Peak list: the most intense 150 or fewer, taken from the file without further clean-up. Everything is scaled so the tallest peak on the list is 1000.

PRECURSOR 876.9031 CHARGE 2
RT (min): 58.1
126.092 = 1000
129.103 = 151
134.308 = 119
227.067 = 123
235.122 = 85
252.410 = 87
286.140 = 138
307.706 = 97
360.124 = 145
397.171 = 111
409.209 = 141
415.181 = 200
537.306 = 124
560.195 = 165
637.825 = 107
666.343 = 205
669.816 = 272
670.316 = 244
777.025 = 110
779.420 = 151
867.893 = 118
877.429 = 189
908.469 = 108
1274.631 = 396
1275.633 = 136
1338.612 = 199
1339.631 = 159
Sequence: [Acetyl]-SDK[Acetyl]PDM[Oxidation]AEIEKFDK (fairly confident)
Mods: acetylation on the N-terminus, acetylation on K3 and oxidation on M6
Formula: C75H117N17O29S
Calculated monoisotopic mass: 1751.7924 Da
Error: -0.4 ppm
Intensity explained: 67%
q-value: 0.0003
Neutral mass: 1751.792 Da
Annotated peaks: 126.092: immonium K(ac)-17, 129.103: y1-18, 227.067: b2-18, 286.140: internal-DK[Acetyl], 360.124: internal-PDM[Oxidation], 397.171: b3-18, 409.209: y3, 415.181: b3, 537.306: y4, 666.343: y5, 669.816: y11(2+), 670.316: y11(2+) isotope, 779.420: y6, 867.893: precursor-18(2+), 908.469: y7, 1338.612: y11

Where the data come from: The sample was taken from Homo sapiens. Experimental condition: strain: SGBS; material: differentiating adipocytes (cells); treatment: adipogenic differentiation; extract: acetyl-lysine immunoaffinity enriched peptides. Digestion of the proteins employed trypsin. Tandem mass spectra were obtained on Q Exactive HF.